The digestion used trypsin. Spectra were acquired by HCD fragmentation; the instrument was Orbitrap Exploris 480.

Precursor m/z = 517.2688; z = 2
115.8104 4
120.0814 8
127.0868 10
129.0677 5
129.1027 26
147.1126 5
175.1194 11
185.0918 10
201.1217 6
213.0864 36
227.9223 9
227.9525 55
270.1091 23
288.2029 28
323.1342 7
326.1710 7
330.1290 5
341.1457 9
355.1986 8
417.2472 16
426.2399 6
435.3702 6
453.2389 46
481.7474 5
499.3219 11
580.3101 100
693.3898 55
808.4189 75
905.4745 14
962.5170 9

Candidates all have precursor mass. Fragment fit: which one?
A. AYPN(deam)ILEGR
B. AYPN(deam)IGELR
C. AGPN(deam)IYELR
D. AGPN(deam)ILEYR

Option C, AGPN(deam)IYELR. Matches among the b and y ions: 2 for A, 4 for B, 11 for C and 9 for D.

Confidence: 99%
Peak annotations: 175.12 y1 | 288.20 y2 | 417.25 y3 | 580.31 y4 | 693.39 y5 | 808.42 y6 | 905.47 y7 | 453.24 y7++ | 481.75 y8++ | 129.07 b2 | 341.15 b4 | 323.13 b4-H2O | 185.09 internal PN(deam)-CO | 213.09 internal PN(deam) | 270.11 internal GPN(deam) | 326.17 internal PN(deam)I